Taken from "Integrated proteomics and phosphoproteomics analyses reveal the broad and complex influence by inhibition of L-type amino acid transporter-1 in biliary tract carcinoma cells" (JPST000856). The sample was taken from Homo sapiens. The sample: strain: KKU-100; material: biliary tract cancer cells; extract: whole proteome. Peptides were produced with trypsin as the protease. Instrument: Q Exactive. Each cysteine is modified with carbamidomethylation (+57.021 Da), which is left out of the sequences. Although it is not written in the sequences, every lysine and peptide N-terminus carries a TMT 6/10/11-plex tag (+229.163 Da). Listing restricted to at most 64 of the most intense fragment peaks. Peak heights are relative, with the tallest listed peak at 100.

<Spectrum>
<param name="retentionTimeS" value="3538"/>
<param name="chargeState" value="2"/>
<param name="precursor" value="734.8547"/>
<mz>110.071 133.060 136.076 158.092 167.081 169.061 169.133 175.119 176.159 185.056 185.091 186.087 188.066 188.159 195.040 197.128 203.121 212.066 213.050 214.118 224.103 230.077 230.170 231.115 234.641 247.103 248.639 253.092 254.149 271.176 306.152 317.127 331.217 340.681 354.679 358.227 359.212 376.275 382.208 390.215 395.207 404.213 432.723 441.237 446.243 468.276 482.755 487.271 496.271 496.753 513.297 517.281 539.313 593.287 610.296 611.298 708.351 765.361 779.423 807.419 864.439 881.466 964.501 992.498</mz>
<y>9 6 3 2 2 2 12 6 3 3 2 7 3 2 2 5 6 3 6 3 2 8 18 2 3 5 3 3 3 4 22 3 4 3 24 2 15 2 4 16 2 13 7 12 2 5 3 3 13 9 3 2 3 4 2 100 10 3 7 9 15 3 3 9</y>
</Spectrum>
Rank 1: EHDPVGQMVNN
Estimated confidence: 99%
Not ruled out: n/a
PTMs: only the fixed ones; Matched intensity: 67%; Backbone bonds with an ion: 9 of 10; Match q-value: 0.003; Source protein: Exportin-2 (CSE1L, P55060); Protein positions: 913-923; Neutral mass: 1467.695 Da
Peak identities: 110.071: imm. H; 133.060: y1; 158.092: int GQ-CO; 169.133: int PV-CO; 186.087: int GQ; 197.128: int PV; 203.121: int MV-CO; 214.118: int VN; 230.077: y2-NH3; 230.170: whole tag; 231.115: int MV; 247.103: y2; 253.092: int HD; 254.149: int PVG; 317.127: int GQM; 331.217: a1; 359.212: b1; 382.208: int PVGQ; 395.207: b5-H2O^2+; 404.213: b5^2+; 432.723: b6^2+; 468.276: a2; 496.271: b2; 496.753: b7^2+; 593.287: b3-H2O; 611.298: b3; 708.351: b4; 779.423: a5; 807.419: b5; 864.439: b6; 964.501: a7; 992.498: b7